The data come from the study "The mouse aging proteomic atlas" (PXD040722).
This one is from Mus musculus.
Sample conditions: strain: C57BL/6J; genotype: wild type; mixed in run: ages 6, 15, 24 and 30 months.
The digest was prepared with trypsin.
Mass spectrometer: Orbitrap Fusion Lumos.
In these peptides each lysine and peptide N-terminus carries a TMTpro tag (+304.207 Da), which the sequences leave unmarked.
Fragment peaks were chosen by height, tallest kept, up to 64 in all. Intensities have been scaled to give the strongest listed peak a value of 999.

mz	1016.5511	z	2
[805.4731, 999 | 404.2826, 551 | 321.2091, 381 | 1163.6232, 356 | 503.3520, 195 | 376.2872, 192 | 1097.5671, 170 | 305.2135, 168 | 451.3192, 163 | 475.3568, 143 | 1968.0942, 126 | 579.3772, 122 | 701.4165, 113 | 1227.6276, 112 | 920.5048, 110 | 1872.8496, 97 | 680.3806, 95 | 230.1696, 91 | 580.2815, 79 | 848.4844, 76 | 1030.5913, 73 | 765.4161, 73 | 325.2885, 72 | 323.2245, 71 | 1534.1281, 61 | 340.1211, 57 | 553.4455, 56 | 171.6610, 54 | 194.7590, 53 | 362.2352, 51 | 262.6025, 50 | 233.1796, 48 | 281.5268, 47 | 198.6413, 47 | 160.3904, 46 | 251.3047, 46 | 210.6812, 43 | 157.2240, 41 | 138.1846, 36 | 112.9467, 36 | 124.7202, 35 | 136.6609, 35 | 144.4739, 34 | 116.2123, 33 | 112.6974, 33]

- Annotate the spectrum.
  y1: 451.3192
y2: 579.3772
y4: 805.4731
y5: 920.5048
b1: 404.2826
b2: 503.3520
b4: 765.4161
b8: 1227.6276
b4-CH4SO: 701.4165
b5-CH4SO: 848.4844
b8-CH4SO: 1163.6232
a1: 376.2872
a2: 475.3568
intact tag: 305.2135

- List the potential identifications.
  * VVM(+15.99)DFTVDPEQK 99%

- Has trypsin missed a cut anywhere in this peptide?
  Missed cleavages: none.

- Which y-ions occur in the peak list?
  y1, y2, y4 and y5.